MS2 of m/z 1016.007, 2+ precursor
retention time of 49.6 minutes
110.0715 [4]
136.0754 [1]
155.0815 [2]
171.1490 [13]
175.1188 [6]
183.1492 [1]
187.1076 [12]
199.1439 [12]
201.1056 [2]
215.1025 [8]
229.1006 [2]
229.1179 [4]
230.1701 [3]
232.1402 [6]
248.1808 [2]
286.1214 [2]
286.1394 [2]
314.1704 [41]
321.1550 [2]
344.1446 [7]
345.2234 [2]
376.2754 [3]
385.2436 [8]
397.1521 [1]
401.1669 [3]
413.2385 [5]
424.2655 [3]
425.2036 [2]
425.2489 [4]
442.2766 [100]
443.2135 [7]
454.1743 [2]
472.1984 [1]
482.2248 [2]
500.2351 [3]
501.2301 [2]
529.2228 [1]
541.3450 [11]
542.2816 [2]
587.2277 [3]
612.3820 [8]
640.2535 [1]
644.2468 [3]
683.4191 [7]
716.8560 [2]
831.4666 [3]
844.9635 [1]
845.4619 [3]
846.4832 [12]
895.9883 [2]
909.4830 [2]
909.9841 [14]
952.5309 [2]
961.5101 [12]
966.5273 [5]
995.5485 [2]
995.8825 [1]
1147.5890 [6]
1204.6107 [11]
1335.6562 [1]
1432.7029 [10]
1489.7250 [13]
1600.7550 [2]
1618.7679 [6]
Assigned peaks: y1 (175.1188), y2 (232.1402), y3 (345.2234), y4 (442.2766), y5 (541.3450), y6 (612.3820), y7 (683.4191), y8 (846.4832), y9 (961.5101), y10 (1147.5890), y11 (1204.6107), y12 (1335.6562), y13 (1432.7029), y13²⁺ (716.8560), y14 (1489.7250), y15 (1618.7679), b2 (199.1439), b3 (314.1704), b4 (413.2385), b5 (542.2816), y4-H2O (424.2655), y4-NH3 (425.2489), y15-H2O (1600.7550), a2 (171.1490), a4 (385.2436), internal GP (155.0815), internal VD-CO (187.1076), internal PM-CO (201.1056), internal VD (215.1025), internal PM (229.1006), internal VE (229.1179), internal GPM (286.1214), internal VEG (286.1394), internal DVE (344.1446), internal DVEG (401.1669), internal VDVE (443.2135), internal PMGW (472.1984), internal PMGWD (587.2277), immonium Y (136.0754)
First choice: VVDVEGPMGWDYAAVPLGR (very high, 99%)
Modified residues: none
Molecular formula: C92H139N23O27S
Calculated mass: 2029.9931 Da
Cleavages seen: 17 of 18
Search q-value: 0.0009
From protein: Bacteriocin (DQK91_03030, A0A6P1ZMJ8)
Position in protein: 36-54
Species: Oceanidesulfovibrio marinus
Neutral mass: 2029.999 Da
Residues the ladder does not order: none

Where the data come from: Material from Oceanidesulfovibrio marinus was analysed. Conditions of this sample: run type: fraction series; strain: CS1; material: cells. The digest was prepared with trypsin. Instrument used: Q Exactive Plus. Fragmentation used: HCD.